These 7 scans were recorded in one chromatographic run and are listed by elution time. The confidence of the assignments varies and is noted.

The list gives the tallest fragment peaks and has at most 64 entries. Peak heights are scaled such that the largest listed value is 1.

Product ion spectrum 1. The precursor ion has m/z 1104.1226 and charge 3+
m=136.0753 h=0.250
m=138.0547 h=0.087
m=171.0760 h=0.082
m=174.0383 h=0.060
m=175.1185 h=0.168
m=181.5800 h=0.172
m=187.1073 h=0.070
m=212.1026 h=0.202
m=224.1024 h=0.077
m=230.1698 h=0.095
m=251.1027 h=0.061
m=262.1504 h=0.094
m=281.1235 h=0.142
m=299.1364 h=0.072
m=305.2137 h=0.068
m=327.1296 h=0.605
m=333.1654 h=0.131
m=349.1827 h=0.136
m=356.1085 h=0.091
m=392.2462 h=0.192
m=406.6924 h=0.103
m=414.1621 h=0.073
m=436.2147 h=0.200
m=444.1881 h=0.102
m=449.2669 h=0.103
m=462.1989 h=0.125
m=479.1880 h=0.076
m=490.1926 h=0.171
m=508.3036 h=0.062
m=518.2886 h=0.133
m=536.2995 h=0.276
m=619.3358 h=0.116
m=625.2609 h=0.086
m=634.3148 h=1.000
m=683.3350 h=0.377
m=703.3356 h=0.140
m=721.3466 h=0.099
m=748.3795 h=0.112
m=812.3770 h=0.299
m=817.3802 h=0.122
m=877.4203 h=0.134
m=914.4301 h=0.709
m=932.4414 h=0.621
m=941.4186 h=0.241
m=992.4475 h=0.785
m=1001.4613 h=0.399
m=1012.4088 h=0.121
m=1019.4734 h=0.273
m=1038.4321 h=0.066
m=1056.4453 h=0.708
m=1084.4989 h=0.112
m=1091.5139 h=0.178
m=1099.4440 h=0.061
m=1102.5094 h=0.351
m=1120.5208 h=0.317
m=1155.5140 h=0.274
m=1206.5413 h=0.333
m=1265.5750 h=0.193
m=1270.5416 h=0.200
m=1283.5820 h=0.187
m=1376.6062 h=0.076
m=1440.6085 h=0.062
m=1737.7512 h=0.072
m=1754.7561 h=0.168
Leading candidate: (tmtpro)-SGSM(ox)EEDVDTSPGGDYYTSPNS(ph)PTSSSR [95%]
Matched intensity: 76%
From protein: Nuclear factor 1 C-type (Nfic, P70255)
Species: Mus musculus
Fragment ions:
mz,ion
136.0753,immonium Y
175.1185,y1
212.1026,int. PN
262.1504,y2
281.1235,int. SPN-H2O
299.1364,int. SPN
305.2137,cleaved tag
327.1296,int. PGGD
349.1827,y3
392.2462,b1
436.2147,y4
449.2669,b2
490.1926,int. PGGDY
508.3036,a3
518.2886,b3-H2O
536.2995,b3
619.3358,b4-CH4SO
634.3148,y6
683.3350,b4
703.3356,y7-H3PO4
748.3795,b5-CH4SO
812.3770,b5
817.3802,y8-H3PO4
877.4203,b6-CH4SO
914.4301,y9-H3PO4
941.4186,b6
992.4475,b7-CH4SO
1001.4613,y10-H3PO4
1012.4088,y9
1038.4321,b7-H2O
1056.4453,b7
1091.5139,b8-CH4SO
1099.4440,y10
1102.5094,y11-H3PO4
1155.5140,b8
1206.5413,b9-CH4SO
1265.5750,y12-H3PO4
1270.5416,b9
1440.6085,b11-H2O
1754.7561,y17-H3PO4

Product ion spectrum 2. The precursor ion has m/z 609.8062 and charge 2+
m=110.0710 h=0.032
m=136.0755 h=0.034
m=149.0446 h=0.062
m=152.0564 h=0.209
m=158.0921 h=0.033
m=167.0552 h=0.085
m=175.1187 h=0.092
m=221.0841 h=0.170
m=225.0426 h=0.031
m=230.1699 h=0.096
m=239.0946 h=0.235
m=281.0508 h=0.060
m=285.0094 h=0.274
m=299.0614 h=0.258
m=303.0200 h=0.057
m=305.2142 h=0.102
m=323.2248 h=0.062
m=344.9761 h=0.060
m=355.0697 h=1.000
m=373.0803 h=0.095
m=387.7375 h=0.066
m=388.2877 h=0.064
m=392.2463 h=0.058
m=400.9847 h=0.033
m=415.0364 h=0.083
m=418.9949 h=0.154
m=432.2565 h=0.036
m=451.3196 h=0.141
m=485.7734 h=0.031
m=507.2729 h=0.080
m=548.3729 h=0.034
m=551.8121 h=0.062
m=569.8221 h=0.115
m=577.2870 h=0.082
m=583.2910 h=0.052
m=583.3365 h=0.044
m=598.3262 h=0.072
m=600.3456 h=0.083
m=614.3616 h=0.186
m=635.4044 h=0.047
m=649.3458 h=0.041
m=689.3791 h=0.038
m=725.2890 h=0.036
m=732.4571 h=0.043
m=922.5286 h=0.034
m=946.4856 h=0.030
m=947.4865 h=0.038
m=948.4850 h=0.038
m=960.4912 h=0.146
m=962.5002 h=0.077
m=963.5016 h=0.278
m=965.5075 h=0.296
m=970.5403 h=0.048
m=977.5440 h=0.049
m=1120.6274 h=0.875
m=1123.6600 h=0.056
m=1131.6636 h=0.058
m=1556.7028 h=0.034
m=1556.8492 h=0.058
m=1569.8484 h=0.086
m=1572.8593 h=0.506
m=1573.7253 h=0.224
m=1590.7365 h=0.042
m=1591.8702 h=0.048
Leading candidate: (tmtpro)-SDLS(ph)LGSR [90%]
Matched intensity: 8%
From protein: Sorting nexin-18 (Snx18, Q91ZR2)
Species: Mus musculus
Fragment ions:
mz,ion
158.0921,y1-NH3
175.1187,y1
305.2142,cleaved tag
392.2463,b1
432.2565,y4
507.2729,b2
614.3616,y6-H3PO4
689.3791,b4-H3PO4

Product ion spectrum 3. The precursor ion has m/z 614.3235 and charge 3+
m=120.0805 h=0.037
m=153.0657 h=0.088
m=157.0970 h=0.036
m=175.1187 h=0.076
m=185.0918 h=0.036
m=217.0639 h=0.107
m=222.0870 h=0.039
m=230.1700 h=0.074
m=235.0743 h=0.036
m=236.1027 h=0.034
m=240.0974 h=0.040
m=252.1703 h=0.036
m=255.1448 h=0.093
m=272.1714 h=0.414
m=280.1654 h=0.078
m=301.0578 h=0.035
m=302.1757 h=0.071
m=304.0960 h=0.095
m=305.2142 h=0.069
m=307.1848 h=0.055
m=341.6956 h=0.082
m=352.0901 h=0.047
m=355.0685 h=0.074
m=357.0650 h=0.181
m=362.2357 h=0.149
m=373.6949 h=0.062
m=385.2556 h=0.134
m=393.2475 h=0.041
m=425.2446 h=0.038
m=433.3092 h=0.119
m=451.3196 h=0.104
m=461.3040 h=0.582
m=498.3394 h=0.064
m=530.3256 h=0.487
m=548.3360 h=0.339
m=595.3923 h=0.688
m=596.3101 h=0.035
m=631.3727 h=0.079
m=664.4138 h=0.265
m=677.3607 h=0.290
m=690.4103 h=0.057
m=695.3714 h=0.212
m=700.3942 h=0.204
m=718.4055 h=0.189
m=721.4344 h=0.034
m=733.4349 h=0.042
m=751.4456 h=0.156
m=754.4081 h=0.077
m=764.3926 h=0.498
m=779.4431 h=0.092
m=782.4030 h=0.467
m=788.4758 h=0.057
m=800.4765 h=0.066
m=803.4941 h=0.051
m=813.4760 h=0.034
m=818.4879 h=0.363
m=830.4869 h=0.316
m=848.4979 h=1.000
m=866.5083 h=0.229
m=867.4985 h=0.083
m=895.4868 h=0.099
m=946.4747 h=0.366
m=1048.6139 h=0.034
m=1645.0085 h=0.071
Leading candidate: (tmtpro)-GVSM(ox)SLPSS(ph)PLLPR [95%]
Matched intensity: 71%
From protein: Protein TANC1 (Tanc1, Q0VGY8)
Species: Mus musculus
Fragment ions:
mz,ion
157.0970,int. PS-CO
175.1187,y1
185.0918,int. PS
217.0639,int. SM(ox)-H2O
235.0743,int. SM(ox)
255.1448,y2-NH3
272.1714,y2
305.2142,cleaved tag
352.0901,int. PSS(ph)
362.2357,b1
385.2556,y3
433.3092,a2
461.3040,b2
498.3394,y4
530.3256,b3-H2O
548.3360,b3
595.3923,y5
631.3727,b4-CH4SO
664.4138,y6-H3PO4
677.3607,b4-H2O
695.3714,b4
718.4055,b5-CH4SO
751.4456,y7-H3PO4
754.4081,a5
764.3926,b5-H2O
782.4030,b5
848.4979,y8-H3PO4
867.4985,a6
895.4868,b6
946.4747,y8
1048.6139,y10-H3PO4

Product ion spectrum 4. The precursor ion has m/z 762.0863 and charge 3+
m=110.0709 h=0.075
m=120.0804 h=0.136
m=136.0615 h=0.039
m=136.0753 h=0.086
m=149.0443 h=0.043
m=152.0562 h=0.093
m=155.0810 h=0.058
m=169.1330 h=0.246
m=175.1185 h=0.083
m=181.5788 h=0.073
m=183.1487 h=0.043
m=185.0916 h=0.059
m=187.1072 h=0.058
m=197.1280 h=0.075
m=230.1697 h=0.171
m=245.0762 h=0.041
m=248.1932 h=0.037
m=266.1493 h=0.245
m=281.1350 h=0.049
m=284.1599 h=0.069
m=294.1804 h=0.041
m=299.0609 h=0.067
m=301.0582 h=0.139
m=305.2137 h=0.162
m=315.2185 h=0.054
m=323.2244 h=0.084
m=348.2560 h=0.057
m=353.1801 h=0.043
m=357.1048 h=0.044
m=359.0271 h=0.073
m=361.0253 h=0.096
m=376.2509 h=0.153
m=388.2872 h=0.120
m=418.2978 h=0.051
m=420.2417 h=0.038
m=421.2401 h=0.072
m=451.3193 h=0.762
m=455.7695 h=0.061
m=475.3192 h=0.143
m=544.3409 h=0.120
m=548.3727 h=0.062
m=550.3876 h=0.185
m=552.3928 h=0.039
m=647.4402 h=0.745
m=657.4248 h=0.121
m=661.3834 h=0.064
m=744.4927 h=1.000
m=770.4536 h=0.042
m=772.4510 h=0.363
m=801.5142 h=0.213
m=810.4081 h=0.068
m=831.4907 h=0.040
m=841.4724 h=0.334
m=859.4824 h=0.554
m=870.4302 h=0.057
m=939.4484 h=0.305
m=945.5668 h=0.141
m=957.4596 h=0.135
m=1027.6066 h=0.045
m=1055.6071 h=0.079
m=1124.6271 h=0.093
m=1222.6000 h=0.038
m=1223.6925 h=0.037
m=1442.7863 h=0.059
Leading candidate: (tmtpro)-AVS(ph)LDSPVSVGSGPPVK(tmtpro) [99%]
Matched intensity: 70%
From protein: Nuclear receptor coactivator 3 (Ncoa3, O09000)
Species: Mus musculus
Fragment ions:
mz,ion
155.0810,int. GP
169.1330,int. PV-CO
185.0916,int. SP
187.1072,int. VS
197.1280,int. PV
266.1493,int. SPV-H2O
284.1599,int. SPV
294.1804,int. PPV
305.2137,cleaved tag
348.2560,a1
376.2509,b1
451.3193,y1
475.3192,b2
544.3409,b3-H3PO4
550.3876,y2
647.4402,y3
657.4248,b4-H3PO4
744.4927,y4
772.4510,b5-H3PO4
801.5142,y5
859.4824,b6-H3PO4
870.4302,b5
939.4484,b6-H2O
945.5668,y7
957.4596,b6
1027.6066,y8-NH3
1055.6071,b8-H3PO4
1222.6000,b9-H2O
1442.7863,b13-H3PO4

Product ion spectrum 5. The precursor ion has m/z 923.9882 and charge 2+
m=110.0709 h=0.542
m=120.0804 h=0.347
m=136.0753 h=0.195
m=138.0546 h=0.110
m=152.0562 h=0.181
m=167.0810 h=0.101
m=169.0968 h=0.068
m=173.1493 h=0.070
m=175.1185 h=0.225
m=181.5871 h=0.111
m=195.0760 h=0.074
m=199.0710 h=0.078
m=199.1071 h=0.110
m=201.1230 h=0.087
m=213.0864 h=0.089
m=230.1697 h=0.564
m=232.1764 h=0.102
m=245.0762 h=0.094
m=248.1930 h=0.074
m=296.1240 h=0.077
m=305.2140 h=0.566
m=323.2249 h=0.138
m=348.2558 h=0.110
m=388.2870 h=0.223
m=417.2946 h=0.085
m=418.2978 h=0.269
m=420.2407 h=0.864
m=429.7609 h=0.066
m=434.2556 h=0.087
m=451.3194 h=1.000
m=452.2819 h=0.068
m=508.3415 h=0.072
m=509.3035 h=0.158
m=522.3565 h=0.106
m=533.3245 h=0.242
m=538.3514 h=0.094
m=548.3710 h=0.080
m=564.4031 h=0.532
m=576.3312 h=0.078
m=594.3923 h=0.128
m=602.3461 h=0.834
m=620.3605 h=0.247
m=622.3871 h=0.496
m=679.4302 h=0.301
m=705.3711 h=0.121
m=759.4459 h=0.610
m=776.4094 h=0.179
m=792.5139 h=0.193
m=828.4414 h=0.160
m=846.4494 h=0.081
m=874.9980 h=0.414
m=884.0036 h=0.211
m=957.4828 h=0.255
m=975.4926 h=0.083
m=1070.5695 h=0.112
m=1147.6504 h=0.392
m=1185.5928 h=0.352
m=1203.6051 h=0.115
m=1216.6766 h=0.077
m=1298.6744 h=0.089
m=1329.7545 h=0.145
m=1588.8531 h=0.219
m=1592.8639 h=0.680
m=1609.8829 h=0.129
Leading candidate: (tmtpro)-DIS(ph)PEEIDLK(tmtpro) [99%]
Matched intensity: 45%
From protein: Sorbin and SH3 domain-containing protein 1 (Sorbs1, Q62417)
Species: Mus musculus
Fragment ions:
mz,ion
305.2140,cleaved tag
420.2407,b1
451.3194,y1
533.3245,b2
564.4031,y2
602.3461,b3-H3PO4
679.4302,y3
705.3711,y9-H2O++
792.5139,y4
828.4414,b5-H3PO4
874.9980,parent-H3PO4++
957.4828,b6-H3PO4
1070.5695,b7-H3PO4
1147.6504,y7
1185.5928,b8-H3PO4
1216.6766,y8-H3PO4
1298.6744,b9-H3PO4
1329.7545,y9-H3PO4

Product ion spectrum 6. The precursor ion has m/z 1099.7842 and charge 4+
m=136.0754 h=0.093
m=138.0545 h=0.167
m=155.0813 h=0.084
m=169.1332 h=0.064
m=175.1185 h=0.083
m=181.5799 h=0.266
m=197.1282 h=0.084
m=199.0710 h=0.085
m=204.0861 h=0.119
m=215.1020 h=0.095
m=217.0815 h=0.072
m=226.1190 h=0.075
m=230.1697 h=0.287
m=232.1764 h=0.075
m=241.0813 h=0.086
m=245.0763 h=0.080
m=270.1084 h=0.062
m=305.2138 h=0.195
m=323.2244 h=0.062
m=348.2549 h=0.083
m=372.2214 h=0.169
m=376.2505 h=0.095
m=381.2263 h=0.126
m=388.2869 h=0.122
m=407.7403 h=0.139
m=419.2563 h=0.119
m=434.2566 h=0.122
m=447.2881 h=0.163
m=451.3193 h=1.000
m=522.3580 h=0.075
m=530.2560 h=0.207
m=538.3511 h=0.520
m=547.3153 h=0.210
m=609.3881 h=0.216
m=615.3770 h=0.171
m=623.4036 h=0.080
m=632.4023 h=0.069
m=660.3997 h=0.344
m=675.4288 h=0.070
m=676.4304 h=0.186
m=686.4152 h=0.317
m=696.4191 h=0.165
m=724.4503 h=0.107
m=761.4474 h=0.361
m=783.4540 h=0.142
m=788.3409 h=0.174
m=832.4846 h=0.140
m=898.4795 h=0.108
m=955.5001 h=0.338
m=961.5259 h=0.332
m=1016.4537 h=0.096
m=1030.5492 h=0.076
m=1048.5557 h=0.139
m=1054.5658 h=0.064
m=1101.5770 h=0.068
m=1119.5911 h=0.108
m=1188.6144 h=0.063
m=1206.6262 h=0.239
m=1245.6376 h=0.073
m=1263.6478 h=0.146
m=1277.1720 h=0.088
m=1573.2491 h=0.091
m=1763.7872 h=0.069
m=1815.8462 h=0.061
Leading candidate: (tmtpro)-NQLTAESASGPVSEIQSSLRDS(ph)EEEVDVVGDSSASK(tmtpro) [25%]; (tmtpro)-NQLTAESASGPVS(ph)EIQSSLRDSEEEVDVVGDSSASK(tmtpro) [25%]; (tmtpro)-NQLTAESASGPVSEIQS(ph)SLRDSEEEVDVVGDSSASK(tmtpro) [25%]; (tmtpro)-NQLTAESASGPVSEIQSS(ph)LRDSEEEVDVVGDSSASK(tmtpro) [25%]
The site of the modification is ambiguous.
From protein: ZZ-type zinc finger-containing protein 3 (Zzz3, Q6KAQ7)
Species: Mus musculus
Fragment ions (best match):
mz,ion
155.0813,int. GP
169.1332,int. PV-CO
197.1282,int. PV
199.0710,int. ES-H2O
215.1020,int. VD
217.0815,int. ES
305.2138,cleaved tag
419.2563,b1
451.3193,y1
538.3511,y2
547.3153,b2
609.3881,y3
632.4023,a3
660.3997,b3
696.4191,y4
761.4474,b4
783.4540,y5
832.4846,b5
898.4795,y6
955.5001,y7
961.5259,b6
1030.5492,b7-H2O
1048.5557,b7
1054.5658,y8
1101.5770,b8-H2O
1119.5911,b8
1188.6144,b9-H2O
1206.6262,b9
1245.6376,b10-H2O
1263.6478,b10
1573.2491,b27-H3PO4++

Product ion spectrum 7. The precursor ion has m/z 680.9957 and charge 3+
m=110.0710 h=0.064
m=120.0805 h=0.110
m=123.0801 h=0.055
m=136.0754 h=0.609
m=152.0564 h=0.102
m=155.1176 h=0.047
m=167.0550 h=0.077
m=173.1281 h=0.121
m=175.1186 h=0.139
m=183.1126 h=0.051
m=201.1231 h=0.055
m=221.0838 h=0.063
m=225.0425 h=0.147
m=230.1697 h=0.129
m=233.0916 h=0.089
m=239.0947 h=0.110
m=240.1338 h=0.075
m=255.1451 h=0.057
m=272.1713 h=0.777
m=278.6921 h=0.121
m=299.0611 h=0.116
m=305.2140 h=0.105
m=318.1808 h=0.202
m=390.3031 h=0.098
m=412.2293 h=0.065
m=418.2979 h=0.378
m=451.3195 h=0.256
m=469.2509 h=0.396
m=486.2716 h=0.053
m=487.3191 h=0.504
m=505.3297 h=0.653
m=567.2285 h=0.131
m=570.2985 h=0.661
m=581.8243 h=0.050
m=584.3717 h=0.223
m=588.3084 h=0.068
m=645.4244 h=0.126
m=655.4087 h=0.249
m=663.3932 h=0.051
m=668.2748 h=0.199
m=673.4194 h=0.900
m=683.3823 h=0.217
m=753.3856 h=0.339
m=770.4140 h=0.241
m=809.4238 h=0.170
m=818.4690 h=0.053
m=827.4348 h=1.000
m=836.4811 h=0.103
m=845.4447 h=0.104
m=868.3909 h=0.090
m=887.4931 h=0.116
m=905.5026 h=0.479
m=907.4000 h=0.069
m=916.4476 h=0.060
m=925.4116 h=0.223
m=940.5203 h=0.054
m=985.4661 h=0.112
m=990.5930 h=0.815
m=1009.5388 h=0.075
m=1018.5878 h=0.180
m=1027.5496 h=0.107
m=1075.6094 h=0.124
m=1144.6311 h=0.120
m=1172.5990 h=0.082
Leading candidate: (tmtpro)-LS(ph)PAYSLGSLTGAS(ph)PR [95%]; (tmtpro)-LSPAYS(ph)LGSLTGAS(ph)PR [5%]
The site of the modification is ambiguous.
Matched intensity: 61%
From protein: Pleckstrin homology-like domain family B member 1 (Phldb1, Q6PDH0)
Species: Mus musculus
Fragment ions (best match):
mz,ion
136.0754,immonium Y
173.1281,int. SL-CO
175.1186,y1
183.1126,int. SL-H2O
201.1231,int. SL
255.1451,y2-NH3
272.1713,y2
305.2140,cleaved tag
390.3031,a1
412.2293,y4-H3PO4
418.2979,b1
469.2509,y5-H3PO4
487.3191,b2-H3PO4
567.2285,y5
570.2985,y6-H3PO4
584.3717,b3-H3PO4
655.4087,b4-H3PO4
668.2748,y6
683.3823,y7-H3PO4
753.3856,b4
770.4140,y8-H3PO4
818.4690,b5-H3PO4
827.4348,y9-H3PO4
868.3909,y8
905.5026,b6-H3PO4
907.4000,y9-H2O
916.4476,b5
925.4116,y9
940.5203,y10-H3PO4
985.4661,b6-H2O
1018.5878,b7-H3PO4
1027.5496,y11-H3PO4
1075.6094,b8-H3PO4

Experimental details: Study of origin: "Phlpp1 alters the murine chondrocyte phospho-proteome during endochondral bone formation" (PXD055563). The analysed material came from Mus musculus. Protease: trypsin. Instrument | Orbitrap Fusion Lumos.